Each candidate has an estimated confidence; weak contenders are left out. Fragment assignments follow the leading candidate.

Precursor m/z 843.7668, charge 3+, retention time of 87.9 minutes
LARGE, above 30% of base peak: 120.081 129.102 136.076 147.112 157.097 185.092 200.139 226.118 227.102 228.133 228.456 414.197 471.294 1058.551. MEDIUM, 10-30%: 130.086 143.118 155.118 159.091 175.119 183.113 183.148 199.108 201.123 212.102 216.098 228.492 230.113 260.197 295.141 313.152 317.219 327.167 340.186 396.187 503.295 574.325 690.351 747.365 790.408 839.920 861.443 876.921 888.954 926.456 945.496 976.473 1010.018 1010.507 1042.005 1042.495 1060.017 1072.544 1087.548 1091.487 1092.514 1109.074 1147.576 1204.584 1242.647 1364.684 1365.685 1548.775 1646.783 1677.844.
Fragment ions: 120.081 imm. F | 129.102 y1-H2O | 130.086 y1-NH3 | 147.112 y1 | 157.097 a2 | 159.091 imm. W | 185.092 b2 | 199.108 internal TP | 200.139 internal NL-CO | 212.102 internal PN | 226.118 internal PQ | 227.102 internal PE | 228.133 internal NL | 230.113 internal QT | 260.197 y2 | 295.141 b3-H2O | 313.152 b3 | 327.167 internal PQT | 340.186 internal PEL | 396.187 b4-H2O | 414.197 b4 | 471.294 y4 | 861.443 y7 | 888.954 y15^2 | 945.496 y16^2 | 1010.018 y17^2 | 1058.551 y18^2 | 1109.074 y19^2 | 1364.684 y11 | 1365.685 b13-H2O | 1548.775 y13 | 1677.844 y14
Potential peptides:
  SPQTPELVEALAFREWTCPNLK, confident
Modified residues: none | Molecular formula: C114H177N29O34S | Mass error: +2.1 ppm | Explained intensity: 64% | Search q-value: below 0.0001 | Source protein: Constitutive coactivator of PPAR-gamma-like protein 1 (FAM120A, Q9NZB2) | Protein positions: 652-673 | Residues the ladder does not order: S1-P2, A10-L11, A12-E15, W16-C18, P19-N20

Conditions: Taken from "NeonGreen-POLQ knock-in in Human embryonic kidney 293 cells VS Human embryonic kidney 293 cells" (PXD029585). The specimen is from Homo sapiens. Conditions of this sample: strain: HEK-293T; material: nuclear extract; extract: mNeonGreen-Trap immunoprecipitation. Enzymatic digestion was performed using trypsin. Instrument: Orbitrap Exploris 480, HCD.